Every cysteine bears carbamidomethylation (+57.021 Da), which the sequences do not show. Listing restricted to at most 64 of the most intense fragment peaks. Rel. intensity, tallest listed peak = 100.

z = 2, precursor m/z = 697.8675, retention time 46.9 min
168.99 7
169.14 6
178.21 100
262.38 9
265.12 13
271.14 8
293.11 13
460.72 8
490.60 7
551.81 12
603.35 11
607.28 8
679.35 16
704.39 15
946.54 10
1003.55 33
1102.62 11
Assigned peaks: 603.35 -> y5, 704.39 -> y6 +T, 946.54 -> y7 +K(+114.04), 1003.55 -> y8 +G, 1102.62 -> y9 +V, 551.81 -> y9++, 293.11 -> b2 +EY, 265.12 -> a2
Candidate: EYVGK(+114.04)TSLVER
Reliability: 0.99
Modifications: a diglycine remnant of ubiquitin on K5
Monoisotopic mass: 1393.7201 Da
Precursor error: +0.2 ppm
Matched intensity: 41%
Organism: Homo sapiens

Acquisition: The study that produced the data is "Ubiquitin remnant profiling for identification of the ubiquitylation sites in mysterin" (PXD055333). The sample originates from Homo sapiens. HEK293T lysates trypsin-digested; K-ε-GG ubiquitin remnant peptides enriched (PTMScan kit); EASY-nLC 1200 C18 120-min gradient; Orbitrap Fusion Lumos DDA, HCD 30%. Experimental condition: strain: HEK293T; material: cells; genotype: mysterin RING finger mutant (H4014N) overexpression; extract: K-ε-GG ubiquitin remnant peptide enrichment. Cleaved with trypsin. The mass spectrometer used was Orbitrap Fusion Lumos, with HCD as the fragmentation method.